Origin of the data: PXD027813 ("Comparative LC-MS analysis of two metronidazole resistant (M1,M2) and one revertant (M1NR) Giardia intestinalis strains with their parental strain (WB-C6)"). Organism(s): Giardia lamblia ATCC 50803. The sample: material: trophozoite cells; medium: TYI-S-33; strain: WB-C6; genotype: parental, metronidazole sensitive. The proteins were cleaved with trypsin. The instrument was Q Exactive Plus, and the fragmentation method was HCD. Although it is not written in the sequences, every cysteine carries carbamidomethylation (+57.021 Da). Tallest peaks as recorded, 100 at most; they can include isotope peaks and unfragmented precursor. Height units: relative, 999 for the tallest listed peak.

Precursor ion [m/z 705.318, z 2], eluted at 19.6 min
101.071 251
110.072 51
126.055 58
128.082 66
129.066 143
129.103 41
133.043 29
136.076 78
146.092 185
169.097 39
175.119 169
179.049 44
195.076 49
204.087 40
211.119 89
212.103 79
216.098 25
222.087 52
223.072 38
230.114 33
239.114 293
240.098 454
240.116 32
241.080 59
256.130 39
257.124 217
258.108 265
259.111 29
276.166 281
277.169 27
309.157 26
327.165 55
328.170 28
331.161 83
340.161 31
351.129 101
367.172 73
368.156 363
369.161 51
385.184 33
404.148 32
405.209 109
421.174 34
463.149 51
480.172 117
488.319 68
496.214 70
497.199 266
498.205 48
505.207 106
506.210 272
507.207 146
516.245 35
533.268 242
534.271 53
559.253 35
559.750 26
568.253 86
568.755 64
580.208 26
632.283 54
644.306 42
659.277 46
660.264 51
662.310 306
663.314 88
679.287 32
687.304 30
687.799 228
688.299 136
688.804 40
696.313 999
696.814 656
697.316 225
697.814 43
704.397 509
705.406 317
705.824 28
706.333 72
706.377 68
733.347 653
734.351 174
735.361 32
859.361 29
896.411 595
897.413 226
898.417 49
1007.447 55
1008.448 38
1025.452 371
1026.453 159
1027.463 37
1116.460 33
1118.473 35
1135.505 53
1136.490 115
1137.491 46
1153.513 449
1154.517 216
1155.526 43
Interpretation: QQQEYAEQETR (firm)
Theoretical neutral mass: 1408.6219 Da
Intensity explained: 71%
Backbone bonds with an ion: 9 of 10
Protein match: PX domain-containing protein (GL50803_0016595, A8B344)
Residues: 1054-1064
Organism: Giardia intestinalis
Order not shown by the fragments: none
Assigned peaks:
175.119	y1
276.166	y2
405.209	y3
533.268	y4
662.310	y5
733.347	y6
896.411	y7
1025.452	y8
1153.513	y9
257.124	b2
385.184	b3
516.245	y4-NH3
644.306	y5-H2O
1007.447	y8-H2O
1135.505	y9-H2O
1136.490	y9-NH3
568.253	y9-H2O(2+)
632.283	y10-H2O(2+)
239.114	b2-H2O
240.098	b2-NH3
368.156	b3-NH3
496.214	b4-H2O
497.199	b4-NH3
659.277	b5-H2O
660.264	b5-NH3
859.361	b7-H2O
1116.460	b9-H2O
101.071	a1
696.313	prec-H2O(2+)
230.114	int(QE-CO)
258.108	int(QE)
421.174	int(QEY)
136.076	imm. Y
240.116	b2-H2O isotope
259.111	int(QE) isotope
277.169	y2 isotope
369.161	b3-NH3 isotope
498.205	b4-NH3 isotope
534.271	y4 isotope
568.755	y9-H2O(2+) isotope
663.314	y5 isotope
696.814	prec-H2O(2+) isotope
697.316	prec-H2O(2+) 2nd isotope
697.814	prec-H2O(2+) 3rd isotope
734.351	y6 isotope
735.361	y6 2nd isotope
897.413	y7 isotope
898.417	y7 2nd isotope
1008.448	y8-H2O isotope
1026.453	y8 isotope
1027.463	y8 2nd isotope
1137.491	y9-NH3 isotope
1154.517	y9 isotope
1155.526	y9 2nd isotope